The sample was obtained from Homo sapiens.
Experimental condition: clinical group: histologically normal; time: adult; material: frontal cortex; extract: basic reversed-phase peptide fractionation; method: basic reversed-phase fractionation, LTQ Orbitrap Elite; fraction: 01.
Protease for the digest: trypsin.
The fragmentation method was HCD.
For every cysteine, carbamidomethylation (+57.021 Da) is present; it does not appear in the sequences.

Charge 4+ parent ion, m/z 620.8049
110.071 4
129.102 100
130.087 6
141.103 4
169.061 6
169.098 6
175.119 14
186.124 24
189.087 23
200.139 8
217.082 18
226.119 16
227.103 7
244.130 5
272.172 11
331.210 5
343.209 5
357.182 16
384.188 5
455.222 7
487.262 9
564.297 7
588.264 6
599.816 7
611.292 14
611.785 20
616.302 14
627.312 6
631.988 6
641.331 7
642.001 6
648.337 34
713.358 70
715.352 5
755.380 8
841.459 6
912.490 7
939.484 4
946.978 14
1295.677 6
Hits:
  SEGEGKPQ(+0.98)GEGKPASQAKPESQPR 0.98
Modified residues: deamidation on Q8; Elemental formula: C102H166N32O40; Calculated monoisotopic mass: 2479.1939 Da; Precursor error: -1.4 ppm; Organism: Homo sapiens; Precursor neutral mass: 2479.190 Da
Matched peaks:
ion	m/z
internal PA-CO	141.10
internal PA	169.10
y1	175.12
internal GK	186.12
a2	189.09
internal AK	200.14
b2	217.08
internal QP	226.12
internal PQ(+0.98)	227.10
y2	272.17
y6(2+)	357.18
internal PASQ	384.19
internal PASQA	455.22
y4	487.26
y10(2+)	564.30
b6	588.26
y11(2+)	599.82
y5	616.30
y12(2+)	648.34
y6	713.36
y22(3+)	755.38
y7	841.46
y8	912.49
y18(2+)	946.98
y12	1295.68